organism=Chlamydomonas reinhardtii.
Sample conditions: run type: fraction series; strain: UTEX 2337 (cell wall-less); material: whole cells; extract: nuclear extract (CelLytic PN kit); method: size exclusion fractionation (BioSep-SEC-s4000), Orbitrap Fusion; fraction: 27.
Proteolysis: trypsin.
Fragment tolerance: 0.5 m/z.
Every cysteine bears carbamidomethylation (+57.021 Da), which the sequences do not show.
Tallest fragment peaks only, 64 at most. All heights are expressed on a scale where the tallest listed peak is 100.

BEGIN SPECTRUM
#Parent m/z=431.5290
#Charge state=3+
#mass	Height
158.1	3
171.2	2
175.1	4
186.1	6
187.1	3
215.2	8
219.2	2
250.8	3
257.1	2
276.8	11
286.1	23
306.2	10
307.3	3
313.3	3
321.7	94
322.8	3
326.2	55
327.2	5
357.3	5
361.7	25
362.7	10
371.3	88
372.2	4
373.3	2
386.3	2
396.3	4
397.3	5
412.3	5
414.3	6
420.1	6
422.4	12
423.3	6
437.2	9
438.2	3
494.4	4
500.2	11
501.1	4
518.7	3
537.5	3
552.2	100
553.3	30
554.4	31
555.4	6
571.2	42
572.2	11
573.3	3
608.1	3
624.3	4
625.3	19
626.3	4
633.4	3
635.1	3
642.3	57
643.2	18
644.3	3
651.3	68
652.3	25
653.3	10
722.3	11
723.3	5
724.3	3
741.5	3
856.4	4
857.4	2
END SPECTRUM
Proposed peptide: NAADQAAVDMMR
Confidence: 99%
Formula: C50H85N17O19S2 | Theoretical neutral mass: 1291.5649 Da | Cleavages seen: 9 of 11 | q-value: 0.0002 | Measured neutral mass: 1291.565 Da | Residues the ladder does not order: N1-A2, D4-Q5
Peaks accounted for: y4 552.2 | b7 2+ 321.7 | b8 2+ 371.3 | y5 651.3 | b7 642.3 | y5 2+ 326.2 | b6 571.2 | y10 2+ 554.4 | y6 2+ 361.7 | y5 13C 652.3 | b6 2+ 286.1 | b7-NH3 625.3 | b7 13C 643.2 | b6 13C 572.2 | b5 500.2 | y4 2+ 276.8 | y6 722.3 | y2 306.2 | y3 437.2 | b2 186.1 | y6 13C 723.3 | y7 2+ 397.3 | y1 175.1 | b9 856.4 | b5 13C 501.1 | b7-NH3 13C 626.3 | b7-H2O 624.3 | y3 13C 438.2 | b8 741.5 | b9 13C 857.4 | b3 257.1